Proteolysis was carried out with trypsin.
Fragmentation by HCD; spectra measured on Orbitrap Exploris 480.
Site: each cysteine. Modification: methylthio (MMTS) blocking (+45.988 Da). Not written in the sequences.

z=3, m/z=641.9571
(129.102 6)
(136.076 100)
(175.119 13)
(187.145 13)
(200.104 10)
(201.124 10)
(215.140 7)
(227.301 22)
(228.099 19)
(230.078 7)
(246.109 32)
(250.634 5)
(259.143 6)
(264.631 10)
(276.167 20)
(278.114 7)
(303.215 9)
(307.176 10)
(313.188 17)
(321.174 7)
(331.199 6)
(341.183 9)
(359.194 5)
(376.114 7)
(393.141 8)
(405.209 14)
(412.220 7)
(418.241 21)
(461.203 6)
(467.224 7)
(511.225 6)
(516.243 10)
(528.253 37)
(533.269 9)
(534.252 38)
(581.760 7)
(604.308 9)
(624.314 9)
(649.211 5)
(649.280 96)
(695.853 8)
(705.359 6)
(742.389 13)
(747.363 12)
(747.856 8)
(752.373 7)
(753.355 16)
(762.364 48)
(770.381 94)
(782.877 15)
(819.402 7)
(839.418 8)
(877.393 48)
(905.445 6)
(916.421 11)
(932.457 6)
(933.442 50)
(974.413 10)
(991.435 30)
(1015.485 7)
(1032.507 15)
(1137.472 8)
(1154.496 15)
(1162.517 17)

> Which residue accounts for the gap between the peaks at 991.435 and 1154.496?
Here the gap is 163.061, a match for tyrosine (Y) with its residue mass of 163.063.

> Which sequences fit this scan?
QRNELEYNDLDEETR (high)

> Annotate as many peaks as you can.
Y immonium = 136.076, y1 = 175.119, int ND = 230.078, y2-NH3 = 259.143, b4²⁺ = 264.631, y2 = 276.167, int YN = 278.114, b5²⁺ = 321.174, int YND = 393.141, y3 = 405.209, b7²⁺ = 467.224, b4-NH3 = 511.225, y4-H2O = 516.243, b4 = 528.253, y4 = 534.252, b9²⁺ = 581.760, b5-NH3 = 624.314, y5 = 649.280, a6 = 742.389, b6-H2O = 752.373, b6-NH3 = 753.355, y6 = 762.364, b6 = 770.381, y7 = 877.393, a7 = 905.445, b7-NH3 = 916.421, b7 = 933.442, y8-NH3 = 974.413, y8 = 991.435, y9-NH3 = 1137.472, y9 = 1154.496, b9 = 1162.517

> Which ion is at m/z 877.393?
m/z 877.393 represents y7, namely the last 7 residues (DLDEETR), charge 1+.

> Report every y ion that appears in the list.
y1, y2, y3, y4, y5, y6, y7, y8 and y9.

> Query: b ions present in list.
b4, b5, b6, b7 and b9.

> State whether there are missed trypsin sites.
1; cleavage was missed after R2.